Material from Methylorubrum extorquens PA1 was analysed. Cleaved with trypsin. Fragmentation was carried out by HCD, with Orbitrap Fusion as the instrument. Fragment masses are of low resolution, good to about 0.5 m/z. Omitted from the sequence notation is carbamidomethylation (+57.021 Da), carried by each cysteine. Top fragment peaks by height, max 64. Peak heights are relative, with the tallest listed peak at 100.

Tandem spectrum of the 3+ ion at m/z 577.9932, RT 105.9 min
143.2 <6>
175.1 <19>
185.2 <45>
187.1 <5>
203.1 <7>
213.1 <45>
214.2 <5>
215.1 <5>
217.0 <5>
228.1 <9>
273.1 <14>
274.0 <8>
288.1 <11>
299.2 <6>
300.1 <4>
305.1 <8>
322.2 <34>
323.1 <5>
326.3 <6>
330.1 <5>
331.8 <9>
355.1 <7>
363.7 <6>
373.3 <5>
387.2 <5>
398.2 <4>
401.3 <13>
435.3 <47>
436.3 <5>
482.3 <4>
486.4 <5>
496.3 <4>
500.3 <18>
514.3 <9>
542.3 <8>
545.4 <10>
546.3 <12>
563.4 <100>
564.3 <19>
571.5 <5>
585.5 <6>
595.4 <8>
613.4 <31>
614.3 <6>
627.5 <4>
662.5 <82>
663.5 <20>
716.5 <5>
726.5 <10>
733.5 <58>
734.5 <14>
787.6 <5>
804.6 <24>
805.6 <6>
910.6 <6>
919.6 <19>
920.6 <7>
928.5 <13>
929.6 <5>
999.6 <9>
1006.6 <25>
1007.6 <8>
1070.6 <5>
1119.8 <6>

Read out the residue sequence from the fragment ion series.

In neutral form, the 3+ precursor at m/z 577.9932 has a mass of 1730.958 Da.

y ladder, read from the C-terminal end, beginning with water plus a proton (19.018):
y1 175.1: +156.1 = R
y2 322.2: +147.1 = F
y3 435.3: +113.1 = L/I
y4 563.4: +128.1 = K/Q
y5 662.5: +99.1 = V
y6 733.5: +71.0 = A
y7 804.6: +71.1 = A
y8 919.6: +115.0 = D
y9 1006.6: +87.0 = S
y10 1119.8: +113.2 = L/I
Whole peptide (MH+) minus the last y ion: 612.2 = a stretch of undetermined residues

b series, read from the N-terminus, starting from a proton (1.007):
b2 213.1: +212.1 = a gap that fits D + P, or L/I + V (order open)
b3 326.3: +113.2 = L/I
b5 542.3: +216.0 = a gap that fits D + T, or E + S (order open)
b6 613.4: +71.1 = A
b7 726.5: +113.1 = L/I
b9 928.5: +202.0 = a gap that fits A + M, or D + S, or T + T (order open)
b10 999.6: +71.1 = A
b11 1070.6: +71.0 = A

Combined: {212.1}L{216.0}ALSDAAV(K/Q)LFR. These steps give only the mass of each gap. Any L could be I.

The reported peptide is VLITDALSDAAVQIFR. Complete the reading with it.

VL weighs 212.152, for the gap of 212.1.
TD weighs 216.075, for the gap of 216.0.
Peptide mass: 1730.957 Da (calculated).

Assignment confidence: 99%
Peak annotations: y1 at 175.1 | y2 at 322.2 | y3 at 435.3 | y4 at 563.4 | y5 at 662.5 | y5++ at 331.8 | y6 at 733.5 | y7 at 804.6 | y8 at 919.6 | y9 at 1006.6 | y10 at 1119.8 | b2 at 213.1 | b3 at 326.3 | b5 at 542.3 | b6 at 613.4 | b7 at 726.5 | b9 at 928.5 | b10 at 999.6 | b10++ at 500.3 | b11 at 1070.6 | y4-H2O at 545.4 | y4-NH3 at 546.3 | y6-NH3 at 716.5 | b6-H2O at 595.4 | b9-H2O at 910.6 | a2 at 185.2 | y3 13C at 436.3 | y4 13C at 564.3 | b6 13C at 614.3 | y5 13C at 663.5 | y6 13C at 734.5 | y7 13C at 805.6 | y8 13C at 920.6 | b9 13C at 929.6 | y9 13C at 1007.6